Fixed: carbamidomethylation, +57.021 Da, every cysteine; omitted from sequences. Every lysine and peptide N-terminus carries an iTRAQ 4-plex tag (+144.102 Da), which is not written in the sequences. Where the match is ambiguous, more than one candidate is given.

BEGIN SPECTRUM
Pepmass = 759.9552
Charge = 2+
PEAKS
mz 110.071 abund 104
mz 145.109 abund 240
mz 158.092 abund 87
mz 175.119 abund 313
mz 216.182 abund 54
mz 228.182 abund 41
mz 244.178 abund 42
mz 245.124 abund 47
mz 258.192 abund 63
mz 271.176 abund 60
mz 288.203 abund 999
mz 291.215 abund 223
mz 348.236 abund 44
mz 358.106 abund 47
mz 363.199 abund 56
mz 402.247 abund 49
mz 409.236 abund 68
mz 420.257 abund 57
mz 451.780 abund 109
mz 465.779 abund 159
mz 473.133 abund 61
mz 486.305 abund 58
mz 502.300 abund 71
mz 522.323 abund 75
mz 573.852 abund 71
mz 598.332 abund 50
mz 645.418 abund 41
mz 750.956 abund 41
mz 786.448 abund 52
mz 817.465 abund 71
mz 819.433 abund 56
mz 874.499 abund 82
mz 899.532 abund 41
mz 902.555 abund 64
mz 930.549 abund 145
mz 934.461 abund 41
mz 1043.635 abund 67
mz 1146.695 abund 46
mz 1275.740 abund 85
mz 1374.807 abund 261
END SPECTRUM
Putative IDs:
* VEKDGLILTSR: confident
PTMs: only the fixed ones
Monoisotopic mass: 1517.9021 Da
Explained intensity: 43%
Backbone bonds with an ion: 8 of 10
Organism: Mus musculus
Neutral mass: 1517.896 Da
Peak assignments:
y1 175.119
y3 363.199
y8 874.499
y9 1146.695
y9++ 573.852
y10 1275.740
b1 244.178
b3 645.418
b5 817.465
b5++ 409.236
b6 930.549
b6++ 465.779
b7 1043.635
b7++ 522.323
y1-NH3 158.092
y2-NH3 245.124
a1 216.182
a6 902.555
precursor-H2O++ 750.956
tag ion 145.109

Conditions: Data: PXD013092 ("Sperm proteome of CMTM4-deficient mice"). Sample origin: Mus musculus. Conditions of this sample: material: sperm; itraq mix: Cmtm4 knockout and wild type. The digestion used trypsin. For these measurements the instrument was Q Exactive.